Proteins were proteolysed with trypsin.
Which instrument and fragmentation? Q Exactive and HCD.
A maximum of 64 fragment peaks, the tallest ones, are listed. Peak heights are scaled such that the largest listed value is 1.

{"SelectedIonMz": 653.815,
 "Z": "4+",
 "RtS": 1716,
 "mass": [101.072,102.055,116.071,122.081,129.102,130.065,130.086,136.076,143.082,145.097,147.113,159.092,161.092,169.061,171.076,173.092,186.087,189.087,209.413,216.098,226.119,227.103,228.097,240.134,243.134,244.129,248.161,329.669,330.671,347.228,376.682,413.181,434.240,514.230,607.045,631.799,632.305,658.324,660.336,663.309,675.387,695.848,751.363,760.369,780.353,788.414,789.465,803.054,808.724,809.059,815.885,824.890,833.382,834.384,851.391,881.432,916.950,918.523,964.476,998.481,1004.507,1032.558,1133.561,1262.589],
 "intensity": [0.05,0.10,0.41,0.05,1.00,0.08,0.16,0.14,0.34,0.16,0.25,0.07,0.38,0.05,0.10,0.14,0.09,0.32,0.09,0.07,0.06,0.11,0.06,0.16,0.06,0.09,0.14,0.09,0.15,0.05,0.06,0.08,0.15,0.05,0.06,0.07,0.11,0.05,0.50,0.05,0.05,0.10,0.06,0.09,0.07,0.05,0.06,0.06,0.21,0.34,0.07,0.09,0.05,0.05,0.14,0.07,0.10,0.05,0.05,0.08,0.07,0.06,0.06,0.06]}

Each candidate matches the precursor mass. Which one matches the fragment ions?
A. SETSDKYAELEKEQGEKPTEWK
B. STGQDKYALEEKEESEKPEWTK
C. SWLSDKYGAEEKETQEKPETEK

Answer: B

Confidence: 99%
Assigned peaks: 147.113: y1, 248.161: y2, 434.240: y3, 660.336: y5, 330.671: y5(2+), 1004.507: y8, 1262.589: y10, 631.799: y10(2+), 695.848: y11(2+), 760.369: y12(2+), 824.890: y13(2+), 881.432: y14(2+), 916.950: y15(2+), 998.481: y16(2+), 808.724: y20(3+), 189.087: b2, 780.353: b7, 851.391: b8, 964.476: b9, 129.102: y1-H2O, 130.086: y1-NH3, 116.071: y2-NH3(2+), 751.363: y12-H2O(2+), 815.885: y13-H2O(2+), 171.076: b2-H2O, 228.097: b3-H2O, 833.382: b8-H2O, 161.092: a2, 186.087: internal GQ, 227.103: internal PE, 243.134: internal LE, 244.129: internal DK, 413.181: internal PEW, 514.230: internal PEWT, 101.072: immonium Q, 102.055: immonium E, 136.076: immonium Y, 159.092: immonium W, 809.059: y20(3+) iso1, 834.384: b8-H2O iso1